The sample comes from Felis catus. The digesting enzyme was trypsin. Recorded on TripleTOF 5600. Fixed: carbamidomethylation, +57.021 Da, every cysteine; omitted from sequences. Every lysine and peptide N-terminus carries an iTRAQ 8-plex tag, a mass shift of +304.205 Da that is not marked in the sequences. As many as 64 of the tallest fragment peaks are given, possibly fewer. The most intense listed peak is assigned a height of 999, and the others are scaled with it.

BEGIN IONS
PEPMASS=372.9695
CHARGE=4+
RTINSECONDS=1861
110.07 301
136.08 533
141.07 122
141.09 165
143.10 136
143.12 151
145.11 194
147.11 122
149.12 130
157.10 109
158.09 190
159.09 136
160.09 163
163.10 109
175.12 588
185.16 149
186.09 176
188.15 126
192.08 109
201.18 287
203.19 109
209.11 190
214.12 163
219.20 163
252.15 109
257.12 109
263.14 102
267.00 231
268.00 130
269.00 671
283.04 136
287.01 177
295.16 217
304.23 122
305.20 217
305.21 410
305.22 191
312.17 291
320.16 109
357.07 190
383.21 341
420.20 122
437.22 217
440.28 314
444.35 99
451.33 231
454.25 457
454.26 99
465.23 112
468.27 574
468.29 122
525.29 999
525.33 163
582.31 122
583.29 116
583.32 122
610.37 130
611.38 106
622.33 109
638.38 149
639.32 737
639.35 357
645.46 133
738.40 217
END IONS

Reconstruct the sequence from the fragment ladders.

The neutral mass is 1487.849 Da for the 4+ precursor at m/z 372.9695.

The y ladder begins at 19.018 (water plus a proton) and is read from the C-terminus:
y1 175.12: +156.10 = R
y2 312.17: +137.05 = H
y3 383.21: +71.04 = A
y4 454.25: +71.04 = A
y? 582.31: +128.06 = tentatively Q, or A + G, order unknown
y? 639.32: +57.01 = G
y? 738.40: +99.08 = V
Delta mass, final y ion to intact peptide (MH+): 750.46 = unidentified residues

Start at 1.007 (a proton) and follow the b series from the N-terminus:
b1 468.27: +467.26 = Y with the terminal +304.21
b2 525.29: +57.02 = G
b3 638.38: +113.09 = L/I

The complement of y 738.40 lies 113.08 from b 638.38: L/I

Putting the steps together: YGLLVG[128.06 Da]AAHR. This is not a full sequence. L = Leu or Ile.

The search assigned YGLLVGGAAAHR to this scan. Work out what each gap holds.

128.06 = GA (calculated 128.059)
Total: 1487.852 Da calculated, 1487.849 Da from the precursor.

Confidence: 99%
Marked peaks:
- y_1, 175.12
- y_2, 312.17
- y_3, 383.21
- y_4, 454.25
- y_5 2+, 263.14
- y_6, 582.31
- y_7, 639.32
- y_7 2+, 320.16
- y_8, 738.40
- b_1, 468.27
- b_2, 525.29
- b_3, 638.38
- y_1-NH3, 158.09
- y_4-NH3, 437.22
- a_1, 440.28
- a_3, 610.37
- internal VG, 157.10
- internal VGG, 214.12
- internal GGAA, 257.12
- immonium H, 110.07
- immonium Y, 136.08
- cleaved tag, 305.21